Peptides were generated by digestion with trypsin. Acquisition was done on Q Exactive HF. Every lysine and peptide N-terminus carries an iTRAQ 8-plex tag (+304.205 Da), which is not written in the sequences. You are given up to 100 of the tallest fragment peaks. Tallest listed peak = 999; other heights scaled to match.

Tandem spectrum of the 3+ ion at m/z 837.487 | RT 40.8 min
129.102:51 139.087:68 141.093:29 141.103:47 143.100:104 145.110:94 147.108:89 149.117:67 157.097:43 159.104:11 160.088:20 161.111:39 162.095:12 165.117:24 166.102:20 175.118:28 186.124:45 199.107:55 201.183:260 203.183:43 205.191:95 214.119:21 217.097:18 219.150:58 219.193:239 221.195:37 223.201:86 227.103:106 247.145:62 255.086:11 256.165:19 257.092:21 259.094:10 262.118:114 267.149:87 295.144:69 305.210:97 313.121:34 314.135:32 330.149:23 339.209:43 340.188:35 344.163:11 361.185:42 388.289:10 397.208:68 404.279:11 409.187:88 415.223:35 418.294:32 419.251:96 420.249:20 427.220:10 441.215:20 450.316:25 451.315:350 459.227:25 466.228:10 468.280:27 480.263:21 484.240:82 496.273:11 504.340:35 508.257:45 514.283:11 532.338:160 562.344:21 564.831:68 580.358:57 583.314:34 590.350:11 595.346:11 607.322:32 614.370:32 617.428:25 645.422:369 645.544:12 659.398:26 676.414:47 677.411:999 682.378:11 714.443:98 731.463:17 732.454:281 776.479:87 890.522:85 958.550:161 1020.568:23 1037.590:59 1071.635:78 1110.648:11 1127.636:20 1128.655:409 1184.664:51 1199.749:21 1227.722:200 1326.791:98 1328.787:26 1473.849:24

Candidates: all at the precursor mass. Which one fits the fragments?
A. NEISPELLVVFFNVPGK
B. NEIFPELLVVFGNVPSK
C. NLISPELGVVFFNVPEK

Result: C, NLISPELGVVFFNVPEK.

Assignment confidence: confident, 99%
Ion assignments:
  451.315 y1
  580.358 y2
  677.411 y3
  339.209 y3++
  776.479 y4
  890.522 y5
  1037.590 y6
  1184.664 y7
  419.251 b1
  532.338 b2
  645.422 b3
  732.454 b4
  958.550 b6
  1071.635 b7
  1128.655 b8
  1227.722 b9
  1326.791 b10
  1473.849 b11
  562.344 y2-H2O
  659.398 y3-H2O
  1020.568 y6-NH3
  714.443 b4-H2O
  1110.648 b8-H2O
  504.340 a2
  617.428 a3
  129.102 internal-GV-CO
  157.097 internal-GV
  186.124 internal-NV-CO
  199.107 internal-PE-CO
  214.119 internal-NV
  219.150 internal-VF-CO
  227.103 internal-PE
  247.145 internal-VF
  256.165 internal-GVV
  262.118 internal-FN
  267.149 internal-FF-CO
  295.144 internal-FF
  314.135 internal-SPE
  340.188 internal-PEL
  361.185 internal-FNV
  397.208 internal-PELG
  409.187 internal-FFN
  427.220 internal-ISPE
  496.273 internal-PELGV
  508.257 internal-VFFN
  595.346 internal-PELGVV
  305.210 tag ion